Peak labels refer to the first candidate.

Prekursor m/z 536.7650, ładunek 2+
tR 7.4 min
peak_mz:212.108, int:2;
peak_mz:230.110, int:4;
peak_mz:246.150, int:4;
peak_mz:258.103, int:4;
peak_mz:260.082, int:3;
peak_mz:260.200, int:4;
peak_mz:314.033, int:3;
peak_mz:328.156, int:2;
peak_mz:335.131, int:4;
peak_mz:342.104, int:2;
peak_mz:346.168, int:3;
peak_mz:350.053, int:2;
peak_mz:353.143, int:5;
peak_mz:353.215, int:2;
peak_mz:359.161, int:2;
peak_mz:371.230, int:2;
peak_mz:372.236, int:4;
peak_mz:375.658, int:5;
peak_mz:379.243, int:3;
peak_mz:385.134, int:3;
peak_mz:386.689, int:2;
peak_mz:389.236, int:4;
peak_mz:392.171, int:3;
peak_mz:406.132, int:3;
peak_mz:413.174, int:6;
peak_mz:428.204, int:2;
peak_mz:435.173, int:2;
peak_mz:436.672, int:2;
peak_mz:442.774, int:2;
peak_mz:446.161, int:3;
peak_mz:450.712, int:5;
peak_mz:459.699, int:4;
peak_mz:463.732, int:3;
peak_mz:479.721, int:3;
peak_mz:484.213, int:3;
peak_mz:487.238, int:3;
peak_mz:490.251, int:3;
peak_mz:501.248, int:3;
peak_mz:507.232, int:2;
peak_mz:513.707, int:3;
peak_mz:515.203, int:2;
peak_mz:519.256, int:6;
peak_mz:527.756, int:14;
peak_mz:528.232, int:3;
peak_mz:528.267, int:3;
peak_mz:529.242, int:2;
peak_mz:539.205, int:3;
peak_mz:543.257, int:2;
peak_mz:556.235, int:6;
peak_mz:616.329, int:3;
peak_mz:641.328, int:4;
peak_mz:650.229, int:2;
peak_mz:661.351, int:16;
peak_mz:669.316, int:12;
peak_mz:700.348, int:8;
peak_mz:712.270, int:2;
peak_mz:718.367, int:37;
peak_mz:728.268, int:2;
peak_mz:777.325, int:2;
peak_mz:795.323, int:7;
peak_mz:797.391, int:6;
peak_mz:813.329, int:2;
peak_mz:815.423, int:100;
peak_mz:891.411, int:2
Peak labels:
| m/z | ion |
|---|---|
| 260.200 | y2 +IK |
| 389.236 | y3 +E |
| 661.351 | y6 +SNA |
| 718.367 | y7 +G |
| 815.423 | y8 +P |
| 258.103 | b2 +QE |
| 813.329 | b8 |
| 371.230 | y3-H2O |
| 700.348 | y7-H2O |
| 463.732 | y9-H2O++ |
| 795.323 | b8-H2O |
| 230.110 | a2 |
| 527.756 | precursor-H2O++ |
| 556.235 | PGSNAE internal |
Peptide call: QEPGSNAEIK - confident, 99%
Formula: C44H73N13O18; Monoisotopic mass: 1071.5197 Da; Bonds covered: 5 of 9; Protein match: Phospholipid hydroperoxide glutathione peroxidase (GPX4, Q9N2J2); Location: 108-117; Taxon: Bos taurus; Residues the ladder does not order: Q1-E2, S5-A7, I9-K10

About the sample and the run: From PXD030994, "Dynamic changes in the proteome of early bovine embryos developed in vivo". Species of origin: Bos taurus. Digestion protease: trypsin. Mass spectrometer: timsTOF Pro.